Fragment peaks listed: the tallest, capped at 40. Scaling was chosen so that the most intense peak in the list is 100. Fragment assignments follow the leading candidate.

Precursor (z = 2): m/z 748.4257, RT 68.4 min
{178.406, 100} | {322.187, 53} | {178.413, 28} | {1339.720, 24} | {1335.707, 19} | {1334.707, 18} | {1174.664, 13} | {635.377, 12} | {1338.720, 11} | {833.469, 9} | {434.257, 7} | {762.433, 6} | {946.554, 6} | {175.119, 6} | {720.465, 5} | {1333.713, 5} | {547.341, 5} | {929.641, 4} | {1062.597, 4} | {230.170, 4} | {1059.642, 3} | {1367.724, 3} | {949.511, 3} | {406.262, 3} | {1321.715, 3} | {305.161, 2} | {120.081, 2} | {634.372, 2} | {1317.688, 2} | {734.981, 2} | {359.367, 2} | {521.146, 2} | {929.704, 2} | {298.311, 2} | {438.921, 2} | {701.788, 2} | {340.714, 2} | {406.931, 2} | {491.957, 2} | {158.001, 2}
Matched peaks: 120.081 (immonium F); 175.119 (y1); 305.161 (y2-NH3); 322.187 (y2); 406.262 (a1); 434.257 (b1); 547.341 (b2); 634.372 (b3); 762.433 (b4); 833.469 (b5); 946.554 (b6); 949.511 (y8); 1059.642 (b7); 1062.597 (y9); 1174.664 (b8)
Possible sequences:
* (tmtpro)-EISQAILDFR | high
PTMs: a TMTpro tag on the N-terminus
Molecular formula: C61[13C]7H111N15[15N]2O20
Mass error: +0.1 ppm
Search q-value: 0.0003
Protein match: Pirin (PIR, O00625)
Position in protein: 263-272
Organism: Homo sapiens
Precursor neutral mass: 1494.837 Da
Peptide ends: one end was not made by the enzyme

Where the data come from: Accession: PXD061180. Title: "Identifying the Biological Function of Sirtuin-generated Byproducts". The sample was obtained from Homo sapiens. Recorded for this sample: strain: HCT116; material: cell lysate; extract: soluble fraction after 48-58 °C heat gradient; multiplexed treatments: water control, O-acetyl-ADP-ribose, ADP-ribose, nicotinamide, NAD, AMP (1 mM each). Proteolysis was carried out with trypsin. MS2 spectra: HCD, acquired on Orbitrap Fusion Lumos.